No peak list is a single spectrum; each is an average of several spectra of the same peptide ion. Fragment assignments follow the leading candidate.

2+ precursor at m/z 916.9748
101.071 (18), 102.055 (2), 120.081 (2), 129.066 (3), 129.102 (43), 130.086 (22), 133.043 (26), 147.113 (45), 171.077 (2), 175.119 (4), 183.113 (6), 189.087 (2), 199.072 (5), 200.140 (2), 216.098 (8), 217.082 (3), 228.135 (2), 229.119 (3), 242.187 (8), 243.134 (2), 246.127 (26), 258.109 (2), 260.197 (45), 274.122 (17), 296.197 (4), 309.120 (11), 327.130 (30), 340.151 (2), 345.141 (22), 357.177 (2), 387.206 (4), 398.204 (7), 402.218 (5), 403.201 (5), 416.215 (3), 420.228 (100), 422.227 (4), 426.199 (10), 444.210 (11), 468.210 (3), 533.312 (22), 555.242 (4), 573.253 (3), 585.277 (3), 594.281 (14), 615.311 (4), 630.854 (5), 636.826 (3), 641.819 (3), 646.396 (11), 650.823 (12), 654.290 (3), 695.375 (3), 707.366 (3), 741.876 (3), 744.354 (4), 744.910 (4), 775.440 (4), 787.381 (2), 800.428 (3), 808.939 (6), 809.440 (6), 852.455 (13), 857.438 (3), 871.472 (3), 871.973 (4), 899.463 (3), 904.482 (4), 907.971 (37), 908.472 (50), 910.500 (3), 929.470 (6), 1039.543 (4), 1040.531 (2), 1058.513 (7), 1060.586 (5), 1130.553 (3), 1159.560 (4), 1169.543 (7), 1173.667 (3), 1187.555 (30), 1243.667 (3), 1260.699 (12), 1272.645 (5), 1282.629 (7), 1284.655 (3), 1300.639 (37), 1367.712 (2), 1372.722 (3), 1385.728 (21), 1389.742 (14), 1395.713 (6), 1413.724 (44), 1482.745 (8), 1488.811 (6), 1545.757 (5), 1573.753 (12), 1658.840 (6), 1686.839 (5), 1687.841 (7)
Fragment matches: 147.113 y1; 260.197 y2; 420.228 y3; 533.312 y4; 646.396 y5; 775.440 y6; 904.482 y7; 1060.586 y8; 1173.667 y9; 1260.699 y10; 630.854 y10++; 1389.742 y11; 695.375 y11++; 1488.811 y12; 744.910 y12++; 808.939 y13++; 852.455 y14++; 217.082 b2; 345.141 b3; 444.210 b4; 573.253 b5; 929.470 b8; 1058.513 b9; 1187.555 b10; 594.281 b10++; 1300.639 b11; 650.823 b11++; 1413.724 b12; 707.366 b12++; 1573.753 b13; 787.381 b13++; 1686.839 b14; 129.102 y1-H2O; 130.086 y1-NH3; 242.187 y2-H2O; 402.218 y3-H2O; 403.201 y3-NH3; 1243.667 y10-NH3; 1372.722 y11-NH3; 800.428 y13-NH3++; 199.072 b2-H2O; 327.130 b3-H2O; 426.199 b4-H2O; 555.242 b5-H2O; 1169.543 b10-H2O; 585.277 b10-H2O++; 1282.629 b11-H2O; 641.819 b11-H2O++; 1395.713 b12-H2O; 102.055 a1; 189.087 a2; 416.215 a4; 1159.560 a10; 1272.645 a11; 1385.728 a12; 1545.757 a13; 1658.840 a14; 907.971 parent-H2O++; 200.140 int. QV-CO; 216.098 int. SQ; 228.135 int. QV; 229.119 int. VE; 243.134 int. EL; 246.127 int. IC[Carbamidomethyl]-CO; 274.122 int. IC[Carbamidomethyl]; 357.177 int. QVE; 387.206 int. LIC[Carbamidomethyl]; 101.071 imm. Q; 133.043 imm. C(cam); 809.440 y13++ isotope; 908.472 parent-H2O++ isotope; 1687.841 b14 isotope
ID: ESQVESLREELIC[Carbamidomethyl]LK [confident, 99%]
Modified residues: carbamidomethylation on C13
Monoisotopic mass: 1831.9350 Da
Matched intensity: 90%
Cleavages seen: 14 of 14
Protein: Keratin, type I cuticular Ha4 (KRT34, O76011)
Position in protein: 177-191

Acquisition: The sample was sourced from Homo sapiens. How were the ions fragmented? By HCD.